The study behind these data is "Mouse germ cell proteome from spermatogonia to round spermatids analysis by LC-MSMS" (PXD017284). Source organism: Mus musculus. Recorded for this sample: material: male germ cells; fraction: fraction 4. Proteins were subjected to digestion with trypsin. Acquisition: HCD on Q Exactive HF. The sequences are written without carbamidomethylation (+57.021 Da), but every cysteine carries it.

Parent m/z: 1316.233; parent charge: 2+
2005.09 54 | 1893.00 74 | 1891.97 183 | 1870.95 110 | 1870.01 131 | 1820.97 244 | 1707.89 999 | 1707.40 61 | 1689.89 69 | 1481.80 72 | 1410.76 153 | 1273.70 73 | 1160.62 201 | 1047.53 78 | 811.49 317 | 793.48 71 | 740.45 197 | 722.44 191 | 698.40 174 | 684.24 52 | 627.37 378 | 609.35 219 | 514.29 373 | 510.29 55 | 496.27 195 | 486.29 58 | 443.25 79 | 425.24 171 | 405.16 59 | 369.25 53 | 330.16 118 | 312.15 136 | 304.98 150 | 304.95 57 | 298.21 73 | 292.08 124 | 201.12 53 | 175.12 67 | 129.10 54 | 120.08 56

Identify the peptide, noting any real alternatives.
EVTLALLALPEAHLLTQQGTQSLGK
Probability: 99%
Next best: none in contention

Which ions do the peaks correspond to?
1707.89 (y16), 627.37 (b6), 514.29 (b5), 811.49 (b8), 1820.97 (y17), 609.35 (b6-H2O), 1160.62 (y11), 740.45 (b7), 496.27 (b5-H2O), 722.44 (b7-H2O), 425.24 (b4-H2O), 1410.76 (y13), 312.15 (b3-H2O), 330.16 (b3), 443.25 (b4), 1047.53 (y10), 1273.70 (y12), 298.21 (int(LAL)), 1481.80 (y14), 793.48 (b8-H2O), 1689.89 (y16-H2O), 486.29 (a5), 2005.09 (y19), 129.10 (y1-H2O), 201.12 (a2), 369.25 (int(ALLA))

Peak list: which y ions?
y10, y11, y12, y13, y14, y16, y17 and y19.